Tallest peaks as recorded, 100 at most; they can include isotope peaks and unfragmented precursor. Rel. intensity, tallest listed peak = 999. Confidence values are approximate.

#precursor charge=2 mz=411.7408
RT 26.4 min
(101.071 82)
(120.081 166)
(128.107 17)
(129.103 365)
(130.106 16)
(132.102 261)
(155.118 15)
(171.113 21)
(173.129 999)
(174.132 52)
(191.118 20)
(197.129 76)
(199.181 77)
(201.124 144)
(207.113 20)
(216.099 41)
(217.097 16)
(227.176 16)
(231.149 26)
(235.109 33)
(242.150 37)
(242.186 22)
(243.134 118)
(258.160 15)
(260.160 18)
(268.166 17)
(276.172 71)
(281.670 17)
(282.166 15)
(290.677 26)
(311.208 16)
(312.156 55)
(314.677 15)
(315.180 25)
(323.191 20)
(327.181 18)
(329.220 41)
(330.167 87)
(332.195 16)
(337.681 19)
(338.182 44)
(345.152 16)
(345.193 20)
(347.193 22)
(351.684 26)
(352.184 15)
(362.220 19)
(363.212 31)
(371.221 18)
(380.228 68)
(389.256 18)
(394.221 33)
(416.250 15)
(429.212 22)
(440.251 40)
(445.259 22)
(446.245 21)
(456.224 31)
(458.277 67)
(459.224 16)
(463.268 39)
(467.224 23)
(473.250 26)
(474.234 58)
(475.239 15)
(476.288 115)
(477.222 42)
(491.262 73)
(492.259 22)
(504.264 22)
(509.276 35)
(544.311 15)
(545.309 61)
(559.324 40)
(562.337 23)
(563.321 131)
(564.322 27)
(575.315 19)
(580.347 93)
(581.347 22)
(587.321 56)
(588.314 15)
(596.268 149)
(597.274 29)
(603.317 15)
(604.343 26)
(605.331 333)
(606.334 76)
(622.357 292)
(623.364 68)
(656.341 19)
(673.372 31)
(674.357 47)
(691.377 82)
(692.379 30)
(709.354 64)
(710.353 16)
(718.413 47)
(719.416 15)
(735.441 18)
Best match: SLKFSQL (prob. 99%)
Modifications: none; Formula: C38H63N9O11; Calculated mass: 821.4647 Da; Precursor mass error: +2.8 ppm; Intensity explained: 64%; Backbone bonds with an ion: 6 of 6; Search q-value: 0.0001; Organism: Methanococcus maripaludis; Stretches of unproven order: none
Fragment assignments: 173.129 is a2 | 605.331 is y5-NH3 | 622.357 is y5 | 132.102 is y1 | 120.081 is immonium F | 201.124 is b2 | 563.321 is b5 | 243.134 is y2-NH3 | 476.288 is b4 | 330.167 is y3-NH3 | 101.071 is immonium Q | 691.377 is b6 | 606.334 is y5-NH3 isotope | 491.262 is internal KFSQ | 276.172 is internal KF | 623.364 is y5 isotope | 458.277 is b4-H2O | 545.309 is b5-H2O | 174.132 is a2 isotope | 718.413 is y6-NH3 | 674.357 is b6-NH3 | 216.099 is internal SQ | 329.220 is b3 | 242.150 is y2-H2O | 235.109 is internal FS | 673.372 is b6-H2O | 692.379 is b6 isotope | 564.322 is b5 isotope | 604.343 is y5-H2O | 242.186 is internal LK | 347.193 is y3 | 207.113 is internal FS-CO | 337.681 is b6-NH3++ | 735.441 is y6 | 260.160 is y2 | 389.256 is internal LKF | 311.208 is b3-H2O | 217.097 is internal FS-H2O | 719.416 is y6-NH3 isotope | 282.166 is b5++

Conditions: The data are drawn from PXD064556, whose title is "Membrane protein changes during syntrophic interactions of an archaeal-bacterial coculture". The study covers Nitratidesulfovibrio vulgaris str. Hildenborough and Methanococcus maripaludis S2. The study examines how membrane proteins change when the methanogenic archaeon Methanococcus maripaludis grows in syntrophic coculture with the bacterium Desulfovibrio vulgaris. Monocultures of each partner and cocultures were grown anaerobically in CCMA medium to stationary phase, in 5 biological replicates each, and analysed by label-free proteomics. Experimental condition: treatment: monoculture; material: whole cells; medium: CCMA medium, anaerobic, 37 °C; time: stationary phase. Protein digestion was performed with trypsin. Tandem mass spectra were obtained on Orbitrap Exploris 480 by means of HCD fragmentation.